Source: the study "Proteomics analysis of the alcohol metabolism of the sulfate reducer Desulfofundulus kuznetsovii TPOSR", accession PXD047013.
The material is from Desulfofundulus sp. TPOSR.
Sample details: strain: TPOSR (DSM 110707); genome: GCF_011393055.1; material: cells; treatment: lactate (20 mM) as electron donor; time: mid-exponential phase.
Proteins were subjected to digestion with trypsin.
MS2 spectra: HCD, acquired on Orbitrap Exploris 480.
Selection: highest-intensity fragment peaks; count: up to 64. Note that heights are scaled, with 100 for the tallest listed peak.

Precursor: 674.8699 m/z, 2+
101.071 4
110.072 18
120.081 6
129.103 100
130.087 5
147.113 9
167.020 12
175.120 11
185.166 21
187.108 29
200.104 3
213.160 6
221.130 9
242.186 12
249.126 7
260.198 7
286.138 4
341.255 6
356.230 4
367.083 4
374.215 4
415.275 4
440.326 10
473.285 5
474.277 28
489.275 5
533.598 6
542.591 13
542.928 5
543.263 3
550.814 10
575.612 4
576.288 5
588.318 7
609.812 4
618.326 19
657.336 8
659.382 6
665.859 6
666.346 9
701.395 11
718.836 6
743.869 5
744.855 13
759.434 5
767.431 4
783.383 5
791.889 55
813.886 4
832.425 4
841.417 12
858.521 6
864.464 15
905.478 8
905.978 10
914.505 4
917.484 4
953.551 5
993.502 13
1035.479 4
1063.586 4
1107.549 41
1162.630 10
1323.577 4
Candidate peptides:
* IKNEYLDVQAR (confident, 99%)
Calculated monoisotopic mass: 1347.7147 Da
Matched intensity: 24%
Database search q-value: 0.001
From protein: Flagellar hook-associated protein 1 (flgK, A0A1M6K404)
Residues: 76-86
Precursor neutral mass: 1347.725 Da
Order taken from the database: Q9-A10
Labelled peaks:
101.071 4 Imm-Q
110.072 18 none
120.081 6 none
129.103 100 none
130.087 5 none
147.113 9 none
167.020 12 none
175.120 11 y1
185.166 21 none
187.108 29 none
200.104 3 none
213.160 6 none
221.130 9 none
242.186 12 b2
249.126 7 none
260.198 7 none
286.138 4 none
341.255 6 none
356.230 4 b3
367.083 4 none
374.215 4 y3
415.275 4 none
440.326 10 none
473.285 5 y4
474.277 28 none
489.275 5 none
533.598 6 none
542.591 13 none
542.928 5 none
543.263 3 none
550.814 10 none
575.612 4 none
576.288 5 none
588.318 7 y5
609.812 4 y10-NH3++
618.326 19 y10++
657.336 8 none
659.382 6 none
665.859 6 precursor-H2O++
666.346 9 precursor-NH3++
701.395 11 y6
718.836 6 none
743.869 5 none
744.855 13 none
759.434 5 none
767.431 4 none
783.383 5 none
791.889 55 none
813.886 4 none
832.425 4 none
841.417 12 none
858.521 6 none
864.464 15 y7
905.478 8 none
905.978 10 none
914.505 4 none
917.484 4 none
953.551 5 none
993.502 13 y8
1035.479 4 none
1063.586 4 none
1107.549 41 y9
1162.630 10 none
1323.577 4 none